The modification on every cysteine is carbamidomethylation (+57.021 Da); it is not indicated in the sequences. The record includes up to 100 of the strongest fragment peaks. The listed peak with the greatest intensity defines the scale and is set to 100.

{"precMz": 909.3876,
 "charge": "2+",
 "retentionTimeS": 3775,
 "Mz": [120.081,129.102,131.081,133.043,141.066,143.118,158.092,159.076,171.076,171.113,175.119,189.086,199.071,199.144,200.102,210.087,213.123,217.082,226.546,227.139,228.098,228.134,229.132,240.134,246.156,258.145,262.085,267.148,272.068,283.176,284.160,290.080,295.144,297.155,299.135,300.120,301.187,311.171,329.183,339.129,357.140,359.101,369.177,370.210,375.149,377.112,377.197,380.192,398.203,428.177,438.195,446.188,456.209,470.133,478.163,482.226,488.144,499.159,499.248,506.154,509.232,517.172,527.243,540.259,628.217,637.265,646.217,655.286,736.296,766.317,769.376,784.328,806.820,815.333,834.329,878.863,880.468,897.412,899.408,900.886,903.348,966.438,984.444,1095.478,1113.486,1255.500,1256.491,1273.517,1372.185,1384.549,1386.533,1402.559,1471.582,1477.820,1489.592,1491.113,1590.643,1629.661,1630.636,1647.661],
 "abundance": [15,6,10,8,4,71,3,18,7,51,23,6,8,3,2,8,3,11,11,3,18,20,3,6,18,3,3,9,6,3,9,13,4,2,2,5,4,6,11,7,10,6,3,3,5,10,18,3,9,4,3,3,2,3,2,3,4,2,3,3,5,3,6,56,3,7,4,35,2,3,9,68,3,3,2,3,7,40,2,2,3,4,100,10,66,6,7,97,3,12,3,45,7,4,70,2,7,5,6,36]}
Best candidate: AVGTSECESIEDYMAR 99%
Elemental formula: C73H116N20O30S2
Monoisotopic mass: 1816.7608 Da
Mass error: -0.1 ppm
Matched intensity: 84%
Cleavages seen: 14 of 15
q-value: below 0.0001
Species: Fervidobacterium pennivorans
Cleavage: one end was not made by the enzyme
Residues the ladder does not order: A1-V2
Explained peaks:
131.08	internal GT-28
133.04	imm C(cam)
141.07	internal GT-18
143.12	a2
158.09	y1-17
159.08	internal GT
171.08	internal TS-18
171.11	b2
175.12	y1
189.09	internal TS
199.07	internal SE-18
217.08	internal SE
228.13	b3
229.13	y2-17
240.13	internal VGT-18
246.16	y2
258.15	internal VGT
262.09	internal EC-28
272.07	internal EC-18
290.08	internal EC
301.19	a4
311.17	b4-18
329.18	b4
359.10	internal SEC-18
375.15	internal GTSE
377.11	internal SEC
377.20	y3
398.20	b5-18
478.16	internal TSEC
506.15	internal SECE
527.24	b6-18
540.26	y4
637.27	y10^2
655.29	y5
736.30	y12-18^2
766.32	y6-18
784.33	y6
815.33	y14-18^2
834.33	b8
897.41	y7
903.35	b9-18
966.44	y8-18
984.44	y8
1095.48	y9-18
1113.49	y9
1255.50	y10-18
1256.49	y10-17
1273.52	y10
1384.55	y11-18
1402.56	y11
1471.58	y12-18
1489.59	y12
1590.64	y13
1629.66	y14-18
1630.64	y14-17
1647.66	y14

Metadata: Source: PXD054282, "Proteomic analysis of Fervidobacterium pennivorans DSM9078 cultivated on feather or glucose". The biological source of the sample is Fervidobacterium pennivorans DSM 9078. Proteins were extracted by bead-beating, briefly run into SDS-PAGE as a single band, alkylated and digested with trypsin. Peptides were analysed on an Orbitrap Exploris 480 in data-dependent mode and quantified by spectral counting. Sample conditions: strain: DSM 9078; genome: CP003260. Enzymatic digestion was performed using trypsin. Run on Orbitrap Exploris 480.